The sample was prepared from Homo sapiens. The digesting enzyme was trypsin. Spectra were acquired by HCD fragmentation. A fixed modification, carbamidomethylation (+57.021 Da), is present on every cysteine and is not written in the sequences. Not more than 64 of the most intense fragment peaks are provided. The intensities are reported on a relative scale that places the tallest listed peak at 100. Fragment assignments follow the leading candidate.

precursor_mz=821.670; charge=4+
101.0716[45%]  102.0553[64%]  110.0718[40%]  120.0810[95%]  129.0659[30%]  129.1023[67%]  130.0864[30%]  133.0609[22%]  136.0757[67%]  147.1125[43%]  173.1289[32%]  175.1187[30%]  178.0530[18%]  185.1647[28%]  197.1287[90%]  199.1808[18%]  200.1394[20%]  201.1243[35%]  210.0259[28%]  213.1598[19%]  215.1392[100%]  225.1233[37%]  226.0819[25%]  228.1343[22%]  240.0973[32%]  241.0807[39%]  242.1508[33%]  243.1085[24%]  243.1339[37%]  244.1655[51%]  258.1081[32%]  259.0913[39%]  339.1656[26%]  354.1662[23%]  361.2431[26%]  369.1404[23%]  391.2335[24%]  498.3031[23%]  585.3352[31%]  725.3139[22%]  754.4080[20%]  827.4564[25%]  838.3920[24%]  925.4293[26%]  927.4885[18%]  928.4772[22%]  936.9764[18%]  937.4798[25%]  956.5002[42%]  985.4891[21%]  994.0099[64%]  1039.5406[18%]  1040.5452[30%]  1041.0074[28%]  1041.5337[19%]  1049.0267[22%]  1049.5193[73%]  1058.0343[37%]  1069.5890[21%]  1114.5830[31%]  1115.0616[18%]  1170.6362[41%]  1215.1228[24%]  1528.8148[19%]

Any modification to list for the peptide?
No modifications to list.

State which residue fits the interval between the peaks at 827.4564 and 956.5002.
The match is glutamate (E): gap 129.0438, residue mass 129.0426.

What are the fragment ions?
147.1125 = y1 +K, 361.2431 = y3 +TL, 498.3031 = y4 +H, 585.3352 = y5 +S, 827.4564 = y7 +EL, 956.5002 = y8 +E, 1069.5890 = y9 +L, 1170.6362 = y10 +T, 1528.8148 = y13 +TEK, 936.9764 = y16 2+ +SQE, 994.0099 = y17 2+ +N, 1058.0343 = y18 2+ +Q, 1114.5830 = y19 2+ +I, 928.4772 = y24 3+, 243.1339 = b2 +EL, 129.1023 = y1-H2O, 130.0864 = y1-NH3, 985.4891 = y17-NH3 2+, 1049.0267 = y18-H2O 2+, 1049.5193 = y18-NH3 2+, 225.1233 = b2-H2O, 354.1662 = b3-H2O, 725.3139 = b6-H2O, 838.3920 = b7-H2O, 925.4293 = b8-H2O, 102.0553 = a1, 215.1392 = a2, 173.1289 = internal LS-CO, 200.1394 = internal NL-CO, 201.1243 = internal LS, 228.1343 = internal NL, 240.0973 = internal EQ-H2O, 241.0807 = internal EE-H2O, 242.1508 = internal IQ, 243.1085 = internal QN, 258.1081 = internal EQ, 259.0913 = internal EE, 101.0716 = imm. Q, 110.0718 = imm. H, 937.4798 = y16 2+ 13C

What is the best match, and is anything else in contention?
ELEEQNLSLIQNSQETEKTLEELSHTLK 0.99

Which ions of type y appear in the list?
y1, y3, y4, y5, y7, y8, y9, y10, y13, y16, y17, y18, y19 and y24.

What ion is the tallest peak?
m/z 215.1392 is due to a2, that is, the first 2 residues (EL), charge 1+, minus CO.

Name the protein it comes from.
Cilia- and flagella-associated protein 100 (CFAP100, Q494V2), residues 396 to 423.